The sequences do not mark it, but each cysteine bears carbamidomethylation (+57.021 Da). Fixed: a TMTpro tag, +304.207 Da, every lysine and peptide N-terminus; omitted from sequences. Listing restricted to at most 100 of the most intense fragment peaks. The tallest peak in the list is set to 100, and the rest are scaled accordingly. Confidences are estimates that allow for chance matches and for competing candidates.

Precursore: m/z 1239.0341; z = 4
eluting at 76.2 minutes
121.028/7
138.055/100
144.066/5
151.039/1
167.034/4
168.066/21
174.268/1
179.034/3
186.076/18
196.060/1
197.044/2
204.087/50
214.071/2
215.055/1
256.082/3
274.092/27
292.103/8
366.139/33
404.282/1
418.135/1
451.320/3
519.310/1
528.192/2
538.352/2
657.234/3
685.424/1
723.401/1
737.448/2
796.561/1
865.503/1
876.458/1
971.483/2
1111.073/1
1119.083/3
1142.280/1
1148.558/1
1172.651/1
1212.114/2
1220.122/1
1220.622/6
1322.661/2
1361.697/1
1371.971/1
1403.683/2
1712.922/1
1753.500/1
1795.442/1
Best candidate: VDLEDFENNTAYAK carrying about 2716 Da of N-glycan of unsettled composition (90%)
Precursor neutral mass: 4952.107 Da
Explained peaks:
| m/z | ion |
|---|---|
| 451.32 | y1 |
| 685.42 | y3 |
| 1361.70 | y9 |
| 404.28 | b1 |
| 519.31 | b2 |
| 876.46 | b5 |
| 138.06 | HexNAc fragment oxonium |
| 144.07 | HexNAc fragment oxonium |
| 168.07 | HexNAc-2H2O oxonium |
| 186.08 | HexNAc-H2O oxonium |
| 204.09 | HexNAc oxonium |
| 274.09 | NeuAc-H2O oxonium |
| 292.10 | NeuAc oxonium |
| 366.14 | HexHexNAc oxonium |
| 528.19 | Hex2HexNAc oxonium |
| 657.23 | HexHexNAcNeuAc oxonium |
| 1119.08 | Y0 2+ |
| 1220.62 | Y1 2+ |

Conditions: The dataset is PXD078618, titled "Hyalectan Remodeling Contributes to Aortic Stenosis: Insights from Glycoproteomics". The sample analysed here came from Homo sapiens. Recorded for this sample: material: aortic valve leaflet; extract: guanidine HCl extract, glycopeptide enriched (HILIC-Z); multiplexed groups: control valve, noncalcified and calcified regions of diseased valve, pooled reference. Proteins were digested with trypsin. Spectra were recorded on Orbitrap Ascend using HCD fragmentation.